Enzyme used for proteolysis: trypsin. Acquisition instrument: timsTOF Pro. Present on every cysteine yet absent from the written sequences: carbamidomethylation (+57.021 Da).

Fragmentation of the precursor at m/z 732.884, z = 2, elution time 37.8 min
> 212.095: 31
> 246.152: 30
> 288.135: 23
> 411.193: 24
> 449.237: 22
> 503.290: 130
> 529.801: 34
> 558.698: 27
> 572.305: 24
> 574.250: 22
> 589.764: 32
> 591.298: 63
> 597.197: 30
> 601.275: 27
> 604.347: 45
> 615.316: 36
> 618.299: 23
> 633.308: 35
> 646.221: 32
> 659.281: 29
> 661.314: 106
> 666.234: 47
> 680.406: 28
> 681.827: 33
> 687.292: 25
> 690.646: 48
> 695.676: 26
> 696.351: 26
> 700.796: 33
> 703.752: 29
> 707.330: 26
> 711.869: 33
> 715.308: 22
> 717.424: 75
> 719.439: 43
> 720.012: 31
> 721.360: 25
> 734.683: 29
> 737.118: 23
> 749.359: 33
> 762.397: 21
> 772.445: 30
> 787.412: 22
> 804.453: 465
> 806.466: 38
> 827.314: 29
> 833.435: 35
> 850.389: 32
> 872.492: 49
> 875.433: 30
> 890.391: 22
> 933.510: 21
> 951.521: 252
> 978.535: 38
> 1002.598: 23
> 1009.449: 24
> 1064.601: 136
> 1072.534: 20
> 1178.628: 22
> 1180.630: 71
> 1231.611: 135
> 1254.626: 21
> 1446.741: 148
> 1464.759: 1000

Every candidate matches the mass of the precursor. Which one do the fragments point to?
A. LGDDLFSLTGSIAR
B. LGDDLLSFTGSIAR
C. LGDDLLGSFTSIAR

A, namely LGDDLFSLTGSIAR. b and y ions with a match: 7 for A, 5 for B and 3 for C.

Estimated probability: 0.99
Annotated peaks: 246.15 y2, 503.29 y5, 717.42 y7, 804.45 y8, 951.52 y9, 1064.60 y10, 661.31 b6, 933.51 y9-H2O, 1464.76 parent, 449.24 internal FSLT